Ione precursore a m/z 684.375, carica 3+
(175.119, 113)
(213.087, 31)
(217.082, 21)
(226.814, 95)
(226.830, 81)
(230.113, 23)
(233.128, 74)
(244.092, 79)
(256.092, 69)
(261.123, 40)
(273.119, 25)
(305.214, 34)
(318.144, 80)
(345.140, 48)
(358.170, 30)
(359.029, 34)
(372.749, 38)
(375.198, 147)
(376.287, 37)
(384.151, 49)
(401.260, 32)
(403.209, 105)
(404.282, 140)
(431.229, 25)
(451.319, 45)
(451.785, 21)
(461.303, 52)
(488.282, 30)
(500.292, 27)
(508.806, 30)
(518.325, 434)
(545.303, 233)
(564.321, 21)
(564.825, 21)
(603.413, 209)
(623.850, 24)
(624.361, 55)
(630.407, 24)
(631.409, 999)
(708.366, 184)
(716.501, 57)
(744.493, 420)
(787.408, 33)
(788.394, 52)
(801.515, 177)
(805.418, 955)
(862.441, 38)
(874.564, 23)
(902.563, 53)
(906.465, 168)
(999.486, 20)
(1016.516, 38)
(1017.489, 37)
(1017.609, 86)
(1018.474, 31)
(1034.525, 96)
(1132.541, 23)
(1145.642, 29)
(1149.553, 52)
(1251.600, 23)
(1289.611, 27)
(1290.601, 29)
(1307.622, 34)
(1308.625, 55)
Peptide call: (+304.21)-VGGLLGTDQTPYGIAER
ID confidence: very strong, 99%
Explained intensity: 84% | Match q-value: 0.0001 | Source protein: HemG protein (hemG, Q6MHT4) | Location: 36-52 | Organism: Bdellovibrio bacteriovorus | Residues the ladder does not order: A15-E16
Assignments: 175.119: y1; 217.082: int. TD; 230.113: int. QT; 233.128: int. PY-CO; 244.092: int. DQ; 261.123: int. PY; 305.214: tag ion; 318.144: int. PYG; 345.140: int. TDQ; 358.170: y3-NH3; 375.198: y3; 376.287: a1; 403.209: y7(2+); 404.282: b1; 431.229: int. PYGI; 461.303: b2; 488.282: y4; 518.325: b3; 545.303: y5; 603.413: a4; 631.409: b4; 708.366: y6; 716.501: a5; 744.493: b5; 787.408: y7-H2O; 788.394: y7-NH3; 801.515: b6; 805.418: y7; 874.564: a7; 902.563: b7; 906.465: y8; 1016.516: y9-H2O; 1017.489: y9-NH3; 1034.525: y9; 1145.642: b9; 1149.553: y10; 1289.611: y12-H2O; 1290.601: y12-NH3; 1307.622: y12

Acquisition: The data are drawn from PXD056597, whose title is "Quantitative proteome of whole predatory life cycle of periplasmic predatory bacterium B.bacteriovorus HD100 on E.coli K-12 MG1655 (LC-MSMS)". The biological source of the sample is Bdellovibrio bacteriovorus HD100. The sample: strain: HD100 and K-12 MG1655; material: cell pellet; genotype: wild type; medium: Ca/HEPES buffer. Peptides were generated by digestion with trypsin. Measurements were performed with Orbitrap Fusion Lumos as the instrument.